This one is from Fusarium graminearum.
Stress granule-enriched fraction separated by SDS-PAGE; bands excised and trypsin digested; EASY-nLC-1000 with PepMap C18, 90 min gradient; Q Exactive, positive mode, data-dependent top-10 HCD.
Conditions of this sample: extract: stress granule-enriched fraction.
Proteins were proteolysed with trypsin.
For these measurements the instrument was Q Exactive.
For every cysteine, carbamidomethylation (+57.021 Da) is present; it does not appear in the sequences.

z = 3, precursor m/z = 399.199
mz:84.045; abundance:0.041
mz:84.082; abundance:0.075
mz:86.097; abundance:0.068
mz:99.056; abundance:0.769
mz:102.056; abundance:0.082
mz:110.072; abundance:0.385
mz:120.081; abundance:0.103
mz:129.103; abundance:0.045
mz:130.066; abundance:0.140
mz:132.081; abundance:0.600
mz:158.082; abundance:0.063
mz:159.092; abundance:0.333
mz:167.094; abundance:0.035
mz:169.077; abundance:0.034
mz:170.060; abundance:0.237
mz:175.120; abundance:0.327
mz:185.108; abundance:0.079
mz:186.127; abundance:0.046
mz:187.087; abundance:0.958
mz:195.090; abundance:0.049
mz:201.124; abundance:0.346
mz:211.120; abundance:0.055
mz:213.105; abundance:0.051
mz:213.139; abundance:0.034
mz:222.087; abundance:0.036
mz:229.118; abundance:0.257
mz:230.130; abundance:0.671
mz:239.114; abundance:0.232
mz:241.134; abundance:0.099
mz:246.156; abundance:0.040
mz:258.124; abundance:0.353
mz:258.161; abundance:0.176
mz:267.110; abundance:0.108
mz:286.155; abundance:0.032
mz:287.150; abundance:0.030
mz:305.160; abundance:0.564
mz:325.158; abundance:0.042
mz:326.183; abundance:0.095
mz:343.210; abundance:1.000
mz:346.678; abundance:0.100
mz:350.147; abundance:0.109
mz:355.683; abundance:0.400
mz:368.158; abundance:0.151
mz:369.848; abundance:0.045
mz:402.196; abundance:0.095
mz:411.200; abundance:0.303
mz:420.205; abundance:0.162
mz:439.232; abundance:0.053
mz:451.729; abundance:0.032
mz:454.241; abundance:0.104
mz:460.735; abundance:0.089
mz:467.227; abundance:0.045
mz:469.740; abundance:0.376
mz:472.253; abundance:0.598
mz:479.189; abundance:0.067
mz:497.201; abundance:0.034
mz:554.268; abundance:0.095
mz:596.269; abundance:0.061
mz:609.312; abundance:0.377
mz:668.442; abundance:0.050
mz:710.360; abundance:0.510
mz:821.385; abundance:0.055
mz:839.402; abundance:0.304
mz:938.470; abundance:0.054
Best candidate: AWVETHEPAR - 99%
Formula: C53H78N16O16; Theoretical neutral mass: 1194.5782 Da; Bonds covered: 8 of 9; Species: Gibberella zeae
Fragment annotation: imm E-H2O (84.045); imm E (102.056); imm H (110.072); imm W (159.092); y1 (175.120); int VE-CO (201.124); int TH-CO (211.120); int VE (229.118); a2 (230.130); int TH (239.114); y2 (246.156); b2 (258.124); int WV-CO (258.161); int HE (267.110); int WV (286.155); y5^2+ (305.160); y3-NH3 (326.183); y3 (343.210); y6-H2O^2+ (346.678); int ETH-H2O (350.147); y6^2+ (355.683); int ETH (368.158); y7-H2O^2+ (411.200); y7^2+ (420.205); y4-H2O (454.241); y8-H2O^2+ (460.735); int VETH (467.227); y8^2+ (469.740); y4 (472.253); int ETHE (497.201); y9-NH3^2+ (554.268); y5 (609.312); y6 (710.360); y7-H2O (821.385); y7 (839.402); y8 (938.470)